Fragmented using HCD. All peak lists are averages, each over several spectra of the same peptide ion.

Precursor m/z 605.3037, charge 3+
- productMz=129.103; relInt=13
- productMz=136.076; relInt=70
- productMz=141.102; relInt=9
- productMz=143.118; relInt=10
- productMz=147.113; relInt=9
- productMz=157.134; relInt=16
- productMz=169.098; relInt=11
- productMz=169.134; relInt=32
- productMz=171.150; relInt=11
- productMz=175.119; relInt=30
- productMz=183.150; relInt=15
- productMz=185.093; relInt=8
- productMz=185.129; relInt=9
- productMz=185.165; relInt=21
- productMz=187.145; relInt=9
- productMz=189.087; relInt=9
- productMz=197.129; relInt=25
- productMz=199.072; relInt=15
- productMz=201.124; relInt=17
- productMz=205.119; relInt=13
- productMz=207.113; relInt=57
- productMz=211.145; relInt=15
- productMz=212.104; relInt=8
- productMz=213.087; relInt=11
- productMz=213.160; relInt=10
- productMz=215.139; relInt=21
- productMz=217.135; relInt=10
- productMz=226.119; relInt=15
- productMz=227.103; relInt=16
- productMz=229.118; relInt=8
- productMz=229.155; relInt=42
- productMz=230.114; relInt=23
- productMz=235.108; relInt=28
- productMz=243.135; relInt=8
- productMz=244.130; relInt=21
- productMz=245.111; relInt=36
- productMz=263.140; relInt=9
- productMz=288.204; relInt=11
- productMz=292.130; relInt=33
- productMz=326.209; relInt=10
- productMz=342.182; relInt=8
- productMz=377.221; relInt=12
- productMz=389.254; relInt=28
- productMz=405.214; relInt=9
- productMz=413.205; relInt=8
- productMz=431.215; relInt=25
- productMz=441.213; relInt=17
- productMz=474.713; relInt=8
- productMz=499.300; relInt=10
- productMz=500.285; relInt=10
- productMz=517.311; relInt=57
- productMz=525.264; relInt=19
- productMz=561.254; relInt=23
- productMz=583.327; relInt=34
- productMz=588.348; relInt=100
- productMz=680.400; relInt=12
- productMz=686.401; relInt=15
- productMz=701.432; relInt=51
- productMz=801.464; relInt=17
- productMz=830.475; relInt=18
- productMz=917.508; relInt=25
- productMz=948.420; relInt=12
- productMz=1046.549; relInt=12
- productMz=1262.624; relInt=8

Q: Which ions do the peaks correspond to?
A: 175.119 = y1 +R, 288.204 = y2 +L, 389.254 = y3 +T, 517.311 = y4 +Q, 588.348 = y5 +A, 701.432 = y6 +L, 830.475 = y7 +E, 917.508 = y8 +S, 1046.549 = y9 +E, 1262.624 = y11 +SE, 235.108 = b2 +AY, 292.130 = b3 +G, 405.214 = b4 +L, 499.300 = y4-H2O, 500.285 = y4-NH3, 207.113 = a2, 377.221 = a4, 157.134 = internal LA-CO, 185.129 = internal LA, 187.145 = internal TL-CO, 197.129 = internal TL-H2O, 212.104 = internal QT-H2O, 215.139 = internal TL, 230.114 = internal QT, 243.135 = internal EL, 136.076 = Y immonium

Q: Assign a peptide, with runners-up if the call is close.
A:
- AYGLFSEESELAQTLR: secure

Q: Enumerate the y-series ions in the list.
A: y1, y2, y3, y4, y5, y6, y7, y8, y9 and y11.

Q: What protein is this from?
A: Nucleoid-associated protein YejK (yejK, P33920), residues 53 to 68.

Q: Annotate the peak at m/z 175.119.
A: m/z 175.119 is y1: the last residue (R), charge 1+.

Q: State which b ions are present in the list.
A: b2, b3 and b4.